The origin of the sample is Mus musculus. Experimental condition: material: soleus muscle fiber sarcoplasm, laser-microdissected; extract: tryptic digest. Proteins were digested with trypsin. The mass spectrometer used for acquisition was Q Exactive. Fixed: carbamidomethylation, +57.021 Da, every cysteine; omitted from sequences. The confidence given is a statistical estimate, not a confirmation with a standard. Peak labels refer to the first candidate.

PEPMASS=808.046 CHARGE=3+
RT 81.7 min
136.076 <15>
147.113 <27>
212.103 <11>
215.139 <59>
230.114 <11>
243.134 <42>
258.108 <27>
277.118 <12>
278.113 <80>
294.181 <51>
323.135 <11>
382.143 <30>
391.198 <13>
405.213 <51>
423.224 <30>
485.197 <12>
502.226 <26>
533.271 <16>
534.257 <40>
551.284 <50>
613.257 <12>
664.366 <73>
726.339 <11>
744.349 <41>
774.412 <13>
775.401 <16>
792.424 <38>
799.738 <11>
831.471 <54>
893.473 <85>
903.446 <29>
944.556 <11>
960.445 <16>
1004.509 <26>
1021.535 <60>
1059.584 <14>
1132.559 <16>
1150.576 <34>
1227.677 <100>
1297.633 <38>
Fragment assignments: y1 +K = 147.113, y2 +F = 294.181, y3 +E = 423.224, y4 +Q = 551.284, y5 +I = 664.366, y6 +Q = 792.424, y7 +T = 893.473, y8 +Q = 1021.535, y9 +E = 1150.576, y10 +F = 1297.633, b2 +IE = 243.134, b8 = 744.349, y3-H2O = 405.213, y4-H2O = 533.271, y4-NH3 = 534.257, y6-H2O = 774.412, y6-NH3 = 775.401, y8-NH3 = 1004.509, y9-H2O = 1132.559, b8-H2O = 726.339, b10-H2O = 960.445, a2 = 215.139, int. QT-H2O = 212.103, int. QT = 230.114, int. EQ = 258.108, int. FE = 277.118, int. FSM[Oxidation] = 382.143
Proposed peptides: {"IEGGSSNVFSM[Oxidation]FEQTQIQEFK": 0.99}
Modifications: oxidation on M11
Calculated monoisotopic mass: 2421.1158 Da
Cleavages seen: 12 of 20
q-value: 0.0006
Observed mass: 2421.116 Da